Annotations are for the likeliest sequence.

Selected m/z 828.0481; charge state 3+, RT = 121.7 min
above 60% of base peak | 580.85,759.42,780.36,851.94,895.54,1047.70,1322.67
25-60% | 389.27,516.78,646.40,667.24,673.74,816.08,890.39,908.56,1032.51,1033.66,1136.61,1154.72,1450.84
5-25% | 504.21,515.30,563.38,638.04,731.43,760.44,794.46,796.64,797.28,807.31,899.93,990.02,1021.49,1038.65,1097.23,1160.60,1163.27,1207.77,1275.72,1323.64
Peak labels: 389.27 y3, 504.21 y4, 515.30 b3, 516.78 y8(2+), 580.85 y10(2+), 646.40 b4, 667.24 y5, 673.74 y12(2+), 731.43 y13(2+) or a5, 759.42 b5, 760.44 b5 M+1, 780.36 y6, 794.46 b13(2+), 797.28 y14(2+), 851.94 b14(2+), 890.39 b6, 895.54 y7, 908.56 b15(2+), 990.02 b16(2+), 1021.49 b7, 1032.51 y8, 1033.66 y8 M+1, 1038.65 b17-H2O(2+), 1047.70 b17(2+), 1097.23 b18(2+), 1136.61 b8, 1154.72 b19(2+), 1160.60 y10, 1207.77 b9, 1275.72 y11, 1322.67 b10, 1323.64 b10 M+1, 1450.84 b12
Top hit: (+229.16)-GEVMLMMDADGAHDIYDVDR
ID confidence: confident
Formula: C101[13C]4H165N26[15N]O36S3
Calculated mass: 2481.1177 Da
Precursor mass error: +1.9 ppm
Explained intensity: 91%
Neutral mass: 2481.122 Da
Stretches of unproven order: G1-V3, G11-A12

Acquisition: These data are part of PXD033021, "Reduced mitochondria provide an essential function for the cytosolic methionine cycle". The sample originates from Paratrimastix pyriformis. Recorded for this sample: material: cells; tmt channels: differential centrifugation subcellular fractions (LOPIT). Proteolysis was carried out with trypsin. Instrument and fragmentation method: Orbitrap Fusion, CID. Fragment masses are of low resolution, good to about 0.5 m/z.